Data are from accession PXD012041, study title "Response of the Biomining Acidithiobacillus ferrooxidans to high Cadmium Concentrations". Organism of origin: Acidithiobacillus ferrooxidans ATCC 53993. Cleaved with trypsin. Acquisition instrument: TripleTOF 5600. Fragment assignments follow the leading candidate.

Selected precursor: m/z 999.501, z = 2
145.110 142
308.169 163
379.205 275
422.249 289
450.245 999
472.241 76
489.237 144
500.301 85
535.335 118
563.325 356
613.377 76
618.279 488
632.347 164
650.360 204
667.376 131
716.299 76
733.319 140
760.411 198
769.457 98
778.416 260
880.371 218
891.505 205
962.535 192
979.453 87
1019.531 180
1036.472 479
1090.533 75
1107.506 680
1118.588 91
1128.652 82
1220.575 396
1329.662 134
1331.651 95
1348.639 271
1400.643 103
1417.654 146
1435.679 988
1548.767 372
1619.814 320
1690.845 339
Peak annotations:
489.237  y4
618.279  y5 +E
733.319  y6 +D
880.371  y7 +F
979.453  y8 +V
1036.472  y9 +G
1107.506  y10 +A
1220.575  y11 +L
1348.639  y12 +Q
1435.679  y13 +S
1548.767  y14 +I
1619.814  y15 +A
1690.845  y16 +A
308.169  b1 +(+144.10)-Y
379.205  b2 +A
450.245  b3 +A
563.325  b4 +I
650.360  b5 +S
778.416  b6 +Q
891.505  b7 +L
962.535  b8 +A
1417.654  y13-18
632.347  b5-18
760.411  b6-18
422.249  a3
535.335  a4
145.110  intact tag
Sequence: (+144.10)-YAAISQLAGVFDENAER
Est. probability: 99%
Alternative assignments: -
Theoretical neutral mass: 1996.9976 Da | Share of listed intensity explained: 87% | Protein match: UDP-N-acetylglucosamine 3-dehydrogenase (gnnA, B7JA34) | Residues: 22-38 | Protein's organism: Acidithiobacillus ferrooxidans | Precursor neutral mass: 1996.987 Da